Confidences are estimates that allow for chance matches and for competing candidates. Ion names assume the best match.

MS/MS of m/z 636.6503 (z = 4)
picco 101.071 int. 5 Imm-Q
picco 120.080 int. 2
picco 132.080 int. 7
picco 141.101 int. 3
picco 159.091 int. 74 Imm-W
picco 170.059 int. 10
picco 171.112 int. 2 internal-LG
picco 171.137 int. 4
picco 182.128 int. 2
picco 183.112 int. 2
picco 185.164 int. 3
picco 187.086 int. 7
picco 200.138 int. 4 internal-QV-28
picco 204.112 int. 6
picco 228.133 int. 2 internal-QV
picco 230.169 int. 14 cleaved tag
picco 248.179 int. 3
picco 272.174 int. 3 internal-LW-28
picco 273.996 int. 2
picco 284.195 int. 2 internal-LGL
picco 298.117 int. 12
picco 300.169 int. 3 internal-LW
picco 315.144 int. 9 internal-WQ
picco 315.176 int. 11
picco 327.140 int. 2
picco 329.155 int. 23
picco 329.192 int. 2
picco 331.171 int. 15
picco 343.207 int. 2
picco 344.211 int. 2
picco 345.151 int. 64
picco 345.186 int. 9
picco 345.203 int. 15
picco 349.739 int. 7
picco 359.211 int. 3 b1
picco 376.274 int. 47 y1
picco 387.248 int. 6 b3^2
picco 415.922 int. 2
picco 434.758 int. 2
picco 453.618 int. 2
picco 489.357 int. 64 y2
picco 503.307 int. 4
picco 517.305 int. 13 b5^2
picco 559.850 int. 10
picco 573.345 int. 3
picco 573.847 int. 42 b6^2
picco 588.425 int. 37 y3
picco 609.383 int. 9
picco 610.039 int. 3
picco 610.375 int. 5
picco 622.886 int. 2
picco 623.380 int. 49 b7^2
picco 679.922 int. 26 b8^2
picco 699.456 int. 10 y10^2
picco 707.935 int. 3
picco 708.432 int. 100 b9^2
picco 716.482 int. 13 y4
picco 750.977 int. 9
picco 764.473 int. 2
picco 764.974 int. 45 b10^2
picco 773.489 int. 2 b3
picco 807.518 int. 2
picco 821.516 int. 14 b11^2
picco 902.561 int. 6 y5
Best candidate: (tmt)-EGK(tmt)PYLVLGLLWQVIK(tmt)
Match probability: 99%
Modified residues: a TMT 6/10/11-plex tag on the N-terminus, a TMT 6/10/11-plex tag on K3 and a TMT 6/10/11-plex tag on K16; Formula: C115[13C]12H206N23[15N]3O27; Error: -5.4 ppm; Share of listed intensity explained: 68%; Cleavages seen: 13 of 15; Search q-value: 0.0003; From protein: Plastin-2 (Lcp1, Q61233); Species: Mus musculus; Neutral mass: 2542.572 Da

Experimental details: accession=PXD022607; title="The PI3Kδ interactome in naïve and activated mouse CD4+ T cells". The sample originates from Mus musculus. Sample conditions: material: CD4+ T cell blasts; extract: streptavidin affinity purification; mixed: p110δ-AviTag vs control pull-down, unstimulated vs TCR-stimulated. The enzyme used for digestion was trypsin. Note that the data were acquired on Q Exactive Plus with HCD fragmentation.